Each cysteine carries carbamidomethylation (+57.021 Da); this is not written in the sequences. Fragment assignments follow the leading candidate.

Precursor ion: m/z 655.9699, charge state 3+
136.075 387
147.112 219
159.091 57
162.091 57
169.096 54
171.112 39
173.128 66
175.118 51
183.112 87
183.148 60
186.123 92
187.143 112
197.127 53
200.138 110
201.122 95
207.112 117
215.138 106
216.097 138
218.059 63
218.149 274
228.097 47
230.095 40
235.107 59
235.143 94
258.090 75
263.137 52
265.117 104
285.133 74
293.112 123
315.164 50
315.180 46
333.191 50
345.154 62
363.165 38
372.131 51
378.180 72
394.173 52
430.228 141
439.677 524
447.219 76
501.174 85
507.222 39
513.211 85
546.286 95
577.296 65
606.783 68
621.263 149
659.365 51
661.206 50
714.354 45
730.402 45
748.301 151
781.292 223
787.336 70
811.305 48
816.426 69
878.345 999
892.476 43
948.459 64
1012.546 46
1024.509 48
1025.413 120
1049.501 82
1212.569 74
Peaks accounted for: 136.075 -> Imm-Y; 147.112 -> y1; 200.138 -> y2-H2O; 201.122 -> y2-NH3; 207.112 -> a2; 218.149 -> y2; 235.107 -> b2; 315.164 -> y3-H2O; 345.154 -> b3-H2O; 363.165 -> b3; 430.228 -> y4; 577.296 -> y5; 606.783 -> y10^2; 714.354 -> y6; 948.459 -> y8; 1049.501 -> y9; 1212.569 -> y10
Best hit: FSQVYEYTFSHFPDAK, secure, 99%
Chemical formula: C94H124N20O27 | Precursor error: -3.4 ppm | Matched intensity: 28% | Bonds covered: 10 of 15 | From protein: N-acylglucosamine 2-epimerase (RENBP, A0A671Y073) | Position in protein: 363-378
Likely also present: GCTM[Oxidation]YVTLFPCNECAK/3 at m/z 656.28, with 218.059 -> b2; 378.180 -> y3; 507.222 -> y4; 621.263 -> y5; 781.292 -> y6; 878.345 -> y7; 1025.413 -> y8

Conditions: The sample comes from Sparus aurata. The sample: material: skin mucus; treatment: hypoxia. The digesting enzyme was trypsin. Instrument | Q Exactive.